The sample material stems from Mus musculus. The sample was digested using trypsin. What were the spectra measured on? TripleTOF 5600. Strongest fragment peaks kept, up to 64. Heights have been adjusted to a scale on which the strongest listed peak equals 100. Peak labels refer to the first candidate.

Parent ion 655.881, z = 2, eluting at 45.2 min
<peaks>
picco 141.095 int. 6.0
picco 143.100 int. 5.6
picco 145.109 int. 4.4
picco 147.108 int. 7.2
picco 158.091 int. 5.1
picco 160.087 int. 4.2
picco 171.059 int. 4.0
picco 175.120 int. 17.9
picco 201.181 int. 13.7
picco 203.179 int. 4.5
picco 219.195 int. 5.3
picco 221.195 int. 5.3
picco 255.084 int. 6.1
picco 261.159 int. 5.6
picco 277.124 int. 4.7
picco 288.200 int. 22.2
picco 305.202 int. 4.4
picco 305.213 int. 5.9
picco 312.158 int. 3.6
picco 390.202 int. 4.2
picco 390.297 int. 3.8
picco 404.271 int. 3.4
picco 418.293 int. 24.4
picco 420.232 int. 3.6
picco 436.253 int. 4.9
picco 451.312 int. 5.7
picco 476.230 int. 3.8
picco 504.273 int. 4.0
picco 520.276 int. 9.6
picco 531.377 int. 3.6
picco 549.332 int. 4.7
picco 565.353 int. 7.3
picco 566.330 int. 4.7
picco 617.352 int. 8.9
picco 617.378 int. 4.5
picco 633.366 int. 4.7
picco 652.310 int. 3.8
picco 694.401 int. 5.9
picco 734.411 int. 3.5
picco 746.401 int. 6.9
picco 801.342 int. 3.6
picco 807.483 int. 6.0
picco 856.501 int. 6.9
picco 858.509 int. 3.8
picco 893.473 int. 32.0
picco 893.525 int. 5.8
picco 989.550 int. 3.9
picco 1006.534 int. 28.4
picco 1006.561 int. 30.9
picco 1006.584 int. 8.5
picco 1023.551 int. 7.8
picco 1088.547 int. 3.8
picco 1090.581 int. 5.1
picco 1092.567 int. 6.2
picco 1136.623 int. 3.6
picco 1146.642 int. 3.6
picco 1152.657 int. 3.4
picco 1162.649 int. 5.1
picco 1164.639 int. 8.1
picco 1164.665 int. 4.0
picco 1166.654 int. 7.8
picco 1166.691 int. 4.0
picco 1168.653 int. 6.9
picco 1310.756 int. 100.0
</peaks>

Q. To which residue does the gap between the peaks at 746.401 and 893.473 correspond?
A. Subtraction gives 147.072, which matches the residue mass of phenylalanine (F) (147.068).

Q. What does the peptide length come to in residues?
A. 8 residues.

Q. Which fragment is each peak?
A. y(1)-NH3 at 158.091; y(1) at 175.120; y(2) at 288.200; int(FEL) at 390.202; a(1) at 390.297; b(1) at 418.293; y(4) at 504.273; b(2) at 565.353; y(5) at 617.352; b(3) at 694.401; y(6) at 746.401; b(4) at 807.483; y(7) at 893.473; b(6) at 1023.551; b(7) at 1136.623; prec at 1310.756

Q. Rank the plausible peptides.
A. [iTRAQ8plex]-LFELSELR
Estimated probability: 0.99

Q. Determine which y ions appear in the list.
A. y1, y2, y4, y5, y6 and y7.